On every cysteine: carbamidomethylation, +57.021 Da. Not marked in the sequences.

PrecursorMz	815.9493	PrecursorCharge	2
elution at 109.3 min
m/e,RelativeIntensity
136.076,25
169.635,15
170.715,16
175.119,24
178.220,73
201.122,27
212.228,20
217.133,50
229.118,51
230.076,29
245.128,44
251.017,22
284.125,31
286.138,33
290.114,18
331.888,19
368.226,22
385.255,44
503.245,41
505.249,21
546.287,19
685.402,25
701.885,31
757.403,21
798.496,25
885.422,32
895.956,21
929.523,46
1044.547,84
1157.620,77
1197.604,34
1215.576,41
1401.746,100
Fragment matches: 175.119 -> y1, 385.255 -> y3, 685.402 -> y6, 798.496 -> y7, 929.523 -> y8, 1044.547 -> y9, 1157.620 -> y10, 1401.746 -> y12, 368.226 -> y3-NH3
Peptide candidates:
1. KTPFIDMINSVPLR - 0.99
Molecular formula: C74H123N19O20S
Precursor mass error: -4.4 ppm
Backbone bonds with an ion: 8 of 13
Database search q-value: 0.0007
Protein match: Non-lysosomal glucosylceramidase (GBA2, Q9HCG7)
Taxon: Homo sapiens
Measured neutral mass: 1629.884 Da
Order taken from the database: K1-T2, P3-F4, N9-V11, P12-L13

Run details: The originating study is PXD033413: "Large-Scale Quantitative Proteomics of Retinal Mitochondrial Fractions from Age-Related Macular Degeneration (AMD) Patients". This sample is of Homo sapiens origin. Sample details: material: retinal pigment epithelium, organelle-enriched fraction; clinical group: early AMD (Minnesota Grading System stage 2). Peptides were generated by digestion with trypsin. Measured on Orbitrap Fusion Lumos.